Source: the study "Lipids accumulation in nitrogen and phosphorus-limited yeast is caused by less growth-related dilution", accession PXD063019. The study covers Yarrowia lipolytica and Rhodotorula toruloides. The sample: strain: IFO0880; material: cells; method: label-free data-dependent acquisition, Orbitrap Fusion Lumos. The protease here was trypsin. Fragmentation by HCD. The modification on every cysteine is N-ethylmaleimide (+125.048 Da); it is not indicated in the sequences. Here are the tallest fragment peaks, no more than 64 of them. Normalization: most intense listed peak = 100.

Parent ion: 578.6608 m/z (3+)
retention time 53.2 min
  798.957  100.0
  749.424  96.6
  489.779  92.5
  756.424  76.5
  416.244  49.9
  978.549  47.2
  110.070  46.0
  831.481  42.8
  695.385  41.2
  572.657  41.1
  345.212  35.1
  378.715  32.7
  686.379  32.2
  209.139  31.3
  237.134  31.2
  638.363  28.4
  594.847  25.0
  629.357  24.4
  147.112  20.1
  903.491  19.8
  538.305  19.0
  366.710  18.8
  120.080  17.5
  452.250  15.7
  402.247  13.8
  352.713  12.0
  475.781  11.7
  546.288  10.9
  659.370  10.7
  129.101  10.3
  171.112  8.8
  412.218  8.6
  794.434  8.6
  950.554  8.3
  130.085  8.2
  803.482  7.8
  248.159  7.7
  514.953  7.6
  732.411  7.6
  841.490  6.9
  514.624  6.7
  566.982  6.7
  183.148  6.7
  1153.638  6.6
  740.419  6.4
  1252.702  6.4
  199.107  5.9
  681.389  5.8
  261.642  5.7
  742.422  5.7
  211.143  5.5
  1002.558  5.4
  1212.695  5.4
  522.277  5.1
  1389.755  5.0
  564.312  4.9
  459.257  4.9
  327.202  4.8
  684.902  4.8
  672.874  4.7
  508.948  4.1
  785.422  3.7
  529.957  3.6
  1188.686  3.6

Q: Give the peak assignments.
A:
147.112  y1
248.159  y2
345.212  y3
459.257  y4
546.288  y5
659.370  y6
756.424  y7
378.715  y7^2
903.491  y8
452.250  y8^2
1002.558  y9
1212.695  y11
684.902  y12^2
749.424  y13^2
798.957  y14^2
237.134  b2
522.277  b4
261.642  b4^2
732.411  b6
366.710  b6^2
831.481  b7
416.244  b7^2
978.549  b8
489.779  b8^2
538.305  b9^2
1188.686  b10
594.847  b10^2
638.363  b11^2
1389.755  b12
695.385  b12^2
794.434  b14^2
129.101  y1-H2O
130.085  y1-NH3
327.202  y3-H2O
740.419  y13-H2O^2
629.357  b11-H2O^2
686.379  b12-H2O^2
785.422  b14-H2O^2
209.139  a2
803.482  a7
950.554  a8
572.657  p-H2O^3
171.112  PT-CO internal
183.148  PI-CO internal
199.107  PT internal
211.143  PI internal
412.218  PLSN internal
110.070  imm(H)
120.080  imm(F)

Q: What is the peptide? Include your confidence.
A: HVERPIVFPLSNPTK (prob. 99%)

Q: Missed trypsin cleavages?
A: The peptide contains none.

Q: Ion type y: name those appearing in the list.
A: y1, y2, y3, y4, y5, y6, y7, y8, y9, y11, y12, y13 and y14.

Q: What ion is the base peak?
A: Ion: y14^2. m/z: 798.957. Corresponds to the last 14 residues (VERPIVFPLSNPTK), charge 2+.

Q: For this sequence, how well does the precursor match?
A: By calculation the m/z is 578.6614, which means an error of -1.1 ppm.